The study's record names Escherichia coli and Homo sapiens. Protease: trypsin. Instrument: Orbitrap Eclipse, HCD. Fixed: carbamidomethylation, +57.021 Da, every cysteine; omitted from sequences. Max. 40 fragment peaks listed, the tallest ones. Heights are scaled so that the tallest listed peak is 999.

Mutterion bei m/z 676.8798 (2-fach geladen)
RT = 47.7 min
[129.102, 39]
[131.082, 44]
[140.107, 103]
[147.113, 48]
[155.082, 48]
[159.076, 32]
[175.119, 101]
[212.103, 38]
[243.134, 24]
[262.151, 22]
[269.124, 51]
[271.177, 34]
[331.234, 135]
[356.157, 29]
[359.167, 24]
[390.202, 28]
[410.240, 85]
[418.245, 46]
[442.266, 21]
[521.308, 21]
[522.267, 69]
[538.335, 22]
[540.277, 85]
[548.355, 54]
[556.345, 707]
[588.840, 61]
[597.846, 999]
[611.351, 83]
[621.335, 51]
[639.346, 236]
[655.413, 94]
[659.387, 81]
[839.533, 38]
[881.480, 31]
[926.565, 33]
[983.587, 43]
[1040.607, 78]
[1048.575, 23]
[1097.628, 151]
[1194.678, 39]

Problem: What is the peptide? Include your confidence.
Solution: SAPGGGSK[Propionyl]VPQK[Propionyl]K 90%

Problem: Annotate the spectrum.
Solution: 597.846 (y11^2), 556.345 (y4), 1097.628 (y10), 331.234 (y2), 655.413 (y5), 410.240 (int(PQK[Propionyl])), 540.277 (int(PGGGSK[Propionyl])), 1040.607 (y9), 588.840 (y11-18^2), 269.124 (int(PGGG)), 147.113 (y1), 155.082 (int(PG)), 131.082 (a2), 983.587 (y8), 129.102 (y1-18), 1194.678 (y11), 212.103 (int(PGG)), 839.533 (y6), 926.565 (y7), 159.076 (b2), 356.157 (int(PGGGS)), 390.202 (b9-18^2), 538.335 (y4-18), 442.266 (y3-17)

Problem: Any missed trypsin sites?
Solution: Zero missed sites.

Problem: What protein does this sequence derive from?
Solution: Nucleophosmin (NPM1, P06748, Homo sapiens), residues 143 to 155.

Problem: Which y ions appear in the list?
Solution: y1, y2, y4, y5, y6, y7, y8, y9, y10 and y11.